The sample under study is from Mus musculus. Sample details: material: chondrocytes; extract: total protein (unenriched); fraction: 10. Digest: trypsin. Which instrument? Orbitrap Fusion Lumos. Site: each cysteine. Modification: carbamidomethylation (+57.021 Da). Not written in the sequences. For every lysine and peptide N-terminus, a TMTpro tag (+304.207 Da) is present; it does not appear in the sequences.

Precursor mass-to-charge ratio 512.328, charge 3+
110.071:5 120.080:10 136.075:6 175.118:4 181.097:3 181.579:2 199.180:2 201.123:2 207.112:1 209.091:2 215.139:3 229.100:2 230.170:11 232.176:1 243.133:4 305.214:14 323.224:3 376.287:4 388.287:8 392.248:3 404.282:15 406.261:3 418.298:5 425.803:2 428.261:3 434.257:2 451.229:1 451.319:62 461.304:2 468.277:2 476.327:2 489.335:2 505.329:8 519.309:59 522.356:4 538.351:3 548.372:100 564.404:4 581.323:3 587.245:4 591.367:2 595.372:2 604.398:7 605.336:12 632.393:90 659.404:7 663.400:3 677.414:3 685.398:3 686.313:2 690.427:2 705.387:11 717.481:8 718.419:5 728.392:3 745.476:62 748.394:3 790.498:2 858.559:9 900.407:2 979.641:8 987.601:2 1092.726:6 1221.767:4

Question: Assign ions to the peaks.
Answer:
215.139	int(LE-CO)
243.133	int(LE)
305.214	intact tag
376.287	a1
404.282	b1
451.319	y1
519.309	b2
548.372	y2
604.398	a3
632.393	b3
659.404	y3-H2O
677.414	y3
717.481	a4
745.476	b4
790.498	y4
858.559	b5
987.601	b6

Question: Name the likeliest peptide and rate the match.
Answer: VDLILEPK
Certainty: very strong

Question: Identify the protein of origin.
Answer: WASH complex subunit 2 (Washc2, Q6PGL7), residues 168 to 175.

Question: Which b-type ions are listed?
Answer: b1, b2, b3, b4, b5 and b6.

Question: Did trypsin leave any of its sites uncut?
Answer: No, none.

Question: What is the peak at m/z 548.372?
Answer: m/z 548.372 is assigned as y2, that is, the last 2 residues (PK), charge 1+.